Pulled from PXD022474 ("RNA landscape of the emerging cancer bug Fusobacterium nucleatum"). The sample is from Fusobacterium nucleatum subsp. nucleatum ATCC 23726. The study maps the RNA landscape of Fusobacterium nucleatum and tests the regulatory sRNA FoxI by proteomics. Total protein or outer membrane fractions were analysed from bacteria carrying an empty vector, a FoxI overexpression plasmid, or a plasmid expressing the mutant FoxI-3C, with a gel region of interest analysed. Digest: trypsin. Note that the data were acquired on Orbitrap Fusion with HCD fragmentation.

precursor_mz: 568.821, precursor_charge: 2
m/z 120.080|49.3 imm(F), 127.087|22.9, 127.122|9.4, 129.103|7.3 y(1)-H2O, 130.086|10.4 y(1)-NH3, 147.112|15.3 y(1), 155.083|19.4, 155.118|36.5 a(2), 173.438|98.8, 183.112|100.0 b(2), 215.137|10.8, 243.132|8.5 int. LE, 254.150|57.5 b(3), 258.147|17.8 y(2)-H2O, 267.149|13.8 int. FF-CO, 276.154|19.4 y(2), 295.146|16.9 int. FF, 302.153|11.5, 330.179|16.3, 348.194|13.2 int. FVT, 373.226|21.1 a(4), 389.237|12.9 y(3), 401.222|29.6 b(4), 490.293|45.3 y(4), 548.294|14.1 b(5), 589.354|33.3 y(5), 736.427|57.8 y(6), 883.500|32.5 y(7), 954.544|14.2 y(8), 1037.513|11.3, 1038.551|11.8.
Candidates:
#1 [Delta:H(2)C(2)]-VGAFFVTLEK - probable
Modified residues: an acetaldehyde adduct on the N-terminus
Monoisotopic mass: 1135.6277 Da
Matched intensity: 75%
Protein: Uncharacterized protein (HMPREF0397_0003, D5R9W8)
Protein's organism: Fusobacterium nucleatum
Observed mass: 1135.627 Da
Residues whose order the peaks leave open: V1-G2